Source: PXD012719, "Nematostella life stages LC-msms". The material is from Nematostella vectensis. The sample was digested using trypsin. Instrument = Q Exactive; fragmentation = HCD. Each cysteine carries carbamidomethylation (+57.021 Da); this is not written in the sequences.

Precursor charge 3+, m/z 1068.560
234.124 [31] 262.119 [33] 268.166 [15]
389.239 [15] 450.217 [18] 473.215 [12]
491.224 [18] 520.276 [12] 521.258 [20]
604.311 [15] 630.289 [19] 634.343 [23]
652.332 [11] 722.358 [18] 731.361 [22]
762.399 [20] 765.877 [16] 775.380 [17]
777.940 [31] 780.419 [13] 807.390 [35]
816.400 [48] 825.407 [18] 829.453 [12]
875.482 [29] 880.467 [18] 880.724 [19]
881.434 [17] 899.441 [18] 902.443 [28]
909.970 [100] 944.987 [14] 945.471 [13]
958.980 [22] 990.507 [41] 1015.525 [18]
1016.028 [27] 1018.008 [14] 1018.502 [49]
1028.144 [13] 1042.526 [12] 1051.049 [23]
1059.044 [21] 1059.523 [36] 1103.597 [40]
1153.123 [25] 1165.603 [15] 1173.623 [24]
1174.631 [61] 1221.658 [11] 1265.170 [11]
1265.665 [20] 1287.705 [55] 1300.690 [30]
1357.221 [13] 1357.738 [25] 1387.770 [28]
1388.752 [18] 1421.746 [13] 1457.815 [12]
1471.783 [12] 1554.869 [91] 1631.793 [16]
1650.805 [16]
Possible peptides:
1. NFTQIASHPGLHSASTPGILALDLQLADTSK	0.99
Mods: none
Formula: C141H227N39O46
Monoisotopic mass: 3202.6622 Da
Explained intensity: 64%
Source protein: Pre-mRNA-processing factor 19 (NEMVEDRAFT_v1g199033, A7RLW2)
Precursor neutral mass: 3202.658 Da
Order taken from the database: N1-F2, T3-Q4, S7-H8, P9-H12, S13-A14, S15-T16, D28-K31
Fragment annotation:
234.124 → a2
262.119 → b2
268.166 → internal PGL
450.217 → y4
473.215 → b4-H2O
491.224 → b4
521.258 → y5
604.311 → b5
634.343 → y6
652.332 → b12++
722.358 → b14-H2O++
731.361 → b14++
762.399 → y7
765.877 → b15-H2O++
777.940 → y15++
816.400 → b16-H2O++
825.407 → b16++
875.482 → y8
881.434 → b8-H2O
899.441 → b8
902.443 → b18++
958.980 → b19++
990.507 → y9
1015.525 → b20++
1016.028 → b20++ isotope
1042.526 → b21-NH3++
1051.049 → b21++
1103.597 → y10
1153.123 → y23++
1174.631 → y11
1221.658 → b24++
1265.170 → y25++
1265.665 → y25++ isotope
1287.705 → y12
1300.690 → y26++
1357.221 → y27++
1457.815 → y14
1471.783 → y29++
1554.869 → y15
1631.793 → b16-H2O